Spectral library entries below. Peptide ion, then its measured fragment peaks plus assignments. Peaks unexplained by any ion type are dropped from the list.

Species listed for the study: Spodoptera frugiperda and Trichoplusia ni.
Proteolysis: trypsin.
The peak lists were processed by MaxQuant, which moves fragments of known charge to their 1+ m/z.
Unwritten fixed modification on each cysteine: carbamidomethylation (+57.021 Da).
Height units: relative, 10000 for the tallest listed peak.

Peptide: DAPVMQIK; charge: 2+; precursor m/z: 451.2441
129.102 ... 2349 <y(1)-H2O>
130.086 ... 1382 <y(1)-NH3>
141.102 ... 230 <int AP-CO>
147.113 ... 2157 <y(1)>
159.076 ... 10000 <a(2)>
169.061 ... 160 <b(2)-H2O>
169.098 ... 167 <int AP>
169.134 ... 8057 <int PV-CO>
187.071 ... 1949 <b(2)>
197.128 ... 3757 <int PV>
203.121 ... 238 <int VM-CO>
214.155 ... 395 <int QI-CO>
231.116 ... 359 <int VM>
242.150 ... 327 <int QI>
242.186 ... 281 <y(2)-H2O>
260.106 ... 3594 <int MQ>
260.197 ... 2708 <y(2)>
266.113 ... 252 <b(3)-H2O>
284.124 ... 294 <b(3)>
328.169 ... 1301 <int PVM>
359.174 ... 2107 <int VMQ>
370.245 ... 856 <y(3)-H2O>
371.227 ... 1155 <y(3)-NH3>
373.190 ... 1080 <int MQI>
388.255 ... 1115 <y(3)>
456.227 ... 3242 <int PVMQ>
472.258 ... 327 <int VMQI>
519.296 ... 8188 <y(4)>
569.311 ... 797 <int PVMQI>
618.364 ... 6680 <y(5)>
715.416 ... 9971 <y(6)>
Confidence in the match: 0.99

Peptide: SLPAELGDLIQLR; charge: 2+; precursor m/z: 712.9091
141.102 ... 4963 <int PA-CO>
158.092 ... 375 <y(1)-NH3>
169.097 ... 6997 <int PA>
173.128 ... 4822 <a(2)>
175.119 ... 2239 <y(1)>
201.087 ... 599 <int AE>
201.123 ... 1193 <b(2)>
215.139 ... 641 <int EL-CO>
229.117 ... 483 <int DL>
242.149 ... 288 <int IQ>
243.133 ... 526 <int EL>
271.176 ... 298 <y(2)-NH3>
286.139 ... 290 <int LGD>
288.202 ... 1019 <y(2)>
298.140 ... 8389 <int PAE>
314.170 ... 745 <int AEL>
351.203 ... 339 <b(4)-H2O>
411.224 ... 1499 <int LPAE>
416.261 ... 1406 <y(3)>
480.247 ... 496 <b(5)-H2O>
529.345 ... 1503 <y(4)>
583.269 ... 676 <int PAELGD>
642.429 ... 4851 <y(5)>
757.456 ... 1649 <y(6)>
814.477 ... 10000 <y(7)>
927.561 ... 6323 <y(8)>
1038.595 ... 906 <y(9)-H2O>
1056.603 ... 5972 <y(9)>
1127.640 ... 5073 <y(10)>
1206.685 ... 257 <y(11)-H2O>
1224.693 ... 4829 <y(11)>
Confidence in the match: 0.99

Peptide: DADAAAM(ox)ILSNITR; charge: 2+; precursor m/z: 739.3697
159.076 ... 4664 <a(2)>
175.119 ... 10000 <y(1)>
187.071 ... 7536 <b(2)>
258.108 ... 3171 <int ADA>
276.166 ... 2143 <y(2)>
302.098 ... 8376 <b(3)>
373.136 ... 4269 <b(4)>
590.326 ... 6407 <y(5)>
703.410 ... 8001 <y(6)>
816.496 ... 6232 <y(7)>
899.532 ... 5427 <y(8)-CH4SO>
970.568 ... 6481 <y(9)-CH4SO>
1034.563 ... 2321 <y(9)>
1041.605 ... 4204 <y(10)-CH4SO>
Confidence in the match: 0.99